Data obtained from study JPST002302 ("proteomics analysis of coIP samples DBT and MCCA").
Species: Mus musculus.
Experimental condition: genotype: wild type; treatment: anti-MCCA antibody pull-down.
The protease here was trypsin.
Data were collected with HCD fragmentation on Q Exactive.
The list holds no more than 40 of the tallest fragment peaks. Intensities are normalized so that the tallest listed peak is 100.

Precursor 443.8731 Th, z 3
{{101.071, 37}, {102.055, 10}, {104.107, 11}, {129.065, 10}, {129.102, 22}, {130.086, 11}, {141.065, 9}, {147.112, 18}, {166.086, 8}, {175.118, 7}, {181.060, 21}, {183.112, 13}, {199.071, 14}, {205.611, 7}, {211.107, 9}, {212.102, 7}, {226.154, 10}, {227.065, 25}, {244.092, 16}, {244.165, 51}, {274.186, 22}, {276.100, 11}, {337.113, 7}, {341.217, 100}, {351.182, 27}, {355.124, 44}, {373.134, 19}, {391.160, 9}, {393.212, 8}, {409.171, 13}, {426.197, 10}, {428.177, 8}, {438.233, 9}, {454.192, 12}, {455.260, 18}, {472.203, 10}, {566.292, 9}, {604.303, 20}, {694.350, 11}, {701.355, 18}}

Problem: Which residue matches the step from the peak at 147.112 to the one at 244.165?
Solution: The interval measures 97.053 and matches proline (P), residue mass 97.053.

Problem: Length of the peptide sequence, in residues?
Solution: Residues: 11.

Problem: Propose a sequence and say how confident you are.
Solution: EDQVM(ox)QQNPPK (very high, 99%)

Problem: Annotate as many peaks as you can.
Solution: 341.217 y3, 244.165 y2, 355.124 b3-H2O, 101.071 imm Q, 227.065 b2-H2O, 129.102 y1-H2O, 373.134 b3, 147.112 y1, 455.260 y4, 244.092 int(DQ), 454.192 b4-H2O, 276.100 int(M(ox)Q), 694.350 y6-NH3, 130.086 y1-NH3, 226.154 y2-H2O, 472.203 b4, 102.055 a1, 438.233 y4-NH3, 566.292 y5-NH3, 212.102 int(NP)